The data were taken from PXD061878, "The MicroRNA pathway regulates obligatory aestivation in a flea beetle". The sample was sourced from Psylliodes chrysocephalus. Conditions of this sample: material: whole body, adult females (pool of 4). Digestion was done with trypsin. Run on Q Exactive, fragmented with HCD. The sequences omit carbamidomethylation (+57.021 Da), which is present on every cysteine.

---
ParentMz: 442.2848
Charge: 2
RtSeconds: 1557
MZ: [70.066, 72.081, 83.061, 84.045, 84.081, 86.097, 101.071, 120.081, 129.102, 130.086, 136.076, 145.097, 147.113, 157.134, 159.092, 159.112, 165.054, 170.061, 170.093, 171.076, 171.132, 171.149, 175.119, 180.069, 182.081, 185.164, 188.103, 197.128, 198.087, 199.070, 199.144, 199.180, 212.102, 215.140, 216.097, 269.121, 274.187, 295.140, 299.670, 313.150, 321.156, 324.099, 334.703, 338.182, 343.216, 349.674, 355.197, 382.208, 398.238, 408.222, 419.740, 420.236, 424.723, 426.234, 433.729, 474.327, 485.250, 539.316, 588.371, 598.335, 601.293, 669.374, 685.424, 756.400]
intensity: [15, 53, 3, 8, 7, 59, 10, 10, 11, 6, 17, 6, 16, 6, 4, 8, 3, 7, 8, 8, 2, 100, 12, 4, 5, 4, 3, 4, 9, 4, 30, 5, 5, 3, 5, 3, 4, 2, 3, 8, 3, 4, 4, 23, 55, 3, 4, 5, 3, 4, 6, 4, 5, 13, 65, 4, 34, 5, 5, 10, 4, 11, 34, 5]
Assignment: VVPNTLIK
Probability correct: 95%
Mods: none | Molecular formula: C41H74N10O11 | Calculated monoisotopic mass: 882.5539 Da | Bond coverage: 4 of 7 | Protein: Luciferin 4-monooxygenase (PSYICH_LOCUS9626, A0A9P0GF39)
Fragment ions:
- 70.066: imm. P
- 72.081: imm. V
- 84.081: imm. K-NH3
- 86.097: imm. L/I
- 129.102: y1-H2O
- 130.086: y1-NH3
- 147.113: y1
- 171.149: a2
- 188.103: internal NT-CO
- 197.128: internal VP
- 198.087: internal NT-H2O
- 199.144: b2
- 212.102: internal PN
- 215.140: internal TL
- 216.097: internal NT
- 295.140: internal PNT-H2O
- 313.150: internal PNT
- 334.703: y6-NH3++
- 343.216: y6++
- 426.234: internal PNTL
- 474.327: y4
- 539.316: internal PNTLI
- 588.371: y5
- 685.424: y6